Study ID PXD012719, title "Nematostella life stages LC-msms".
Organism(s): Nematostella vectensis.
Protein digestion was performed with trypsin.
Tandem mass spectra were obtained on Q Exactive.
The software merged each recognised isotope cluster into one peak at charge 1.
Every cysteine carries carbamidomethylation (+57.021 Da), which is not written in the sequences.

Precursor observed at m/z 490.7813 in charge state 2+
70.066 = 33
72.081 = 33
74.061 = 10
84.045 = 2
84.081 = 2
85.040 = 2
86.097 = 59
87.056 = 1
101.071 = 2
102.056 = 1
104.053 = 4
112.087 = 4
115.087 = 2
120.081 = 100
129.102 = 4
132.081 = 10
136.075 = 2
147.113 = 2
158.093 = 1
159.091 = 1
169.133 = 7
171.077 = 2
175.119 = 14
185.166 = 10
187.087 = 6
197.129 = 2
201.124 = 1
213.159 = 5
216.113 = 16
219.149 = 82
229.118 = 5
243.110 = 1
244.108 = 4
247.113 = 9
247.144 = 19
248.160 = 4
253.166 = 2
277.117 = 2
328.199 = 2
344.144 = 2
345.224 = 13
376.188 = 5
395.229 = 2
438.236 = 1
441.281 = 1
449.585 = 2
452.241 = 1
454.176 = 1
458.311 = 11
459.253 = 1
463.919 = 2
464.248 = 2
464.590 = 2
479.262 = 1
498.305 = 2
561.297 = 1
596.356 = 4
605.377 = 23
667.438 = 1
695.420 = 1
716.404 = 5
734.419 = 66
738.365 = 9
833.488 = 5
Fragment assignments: 175.12 = y1 +R | 345.22 = y3 +GL | 458.31 = y4 +L | 605.38 = y5 +F | 734.42 = y6 +E | 833.49 = y7 +V | 247.14 = b2 +FV | 376.19 = b3 +E | 158.09 = y1-NH3 | 328.20 = y3-NH3 | 441.28 = y4-NH3 | 716.40 = y6-H2O | 219.15 = a2 | 201.12 = internal VE-CO | 229.12 = internal VE | 277.12 = internal EF | 72.08 = imm(V) | 84.05 = imm(E-H2O) | 86.10 = imm(L/I) | 102.06 = imm(E) | 112.09 = imm(R-NH3) | 120.08 = imm(F)
Possible identities:
  FVEFLGLR: high
Mods: none
Molecular formula: C48H73N11O11
Theoretical neutral mass: 979.5491 Da
Error: -1.1 ppm
Intensity explained: 72%
Backbone bonds with an ion: 6 of 7
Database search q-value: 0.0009
Organism: Nematostella vectensis
Measured neutral mass: 979.548 Da
Residues whose order the peaks leave open: G6-L7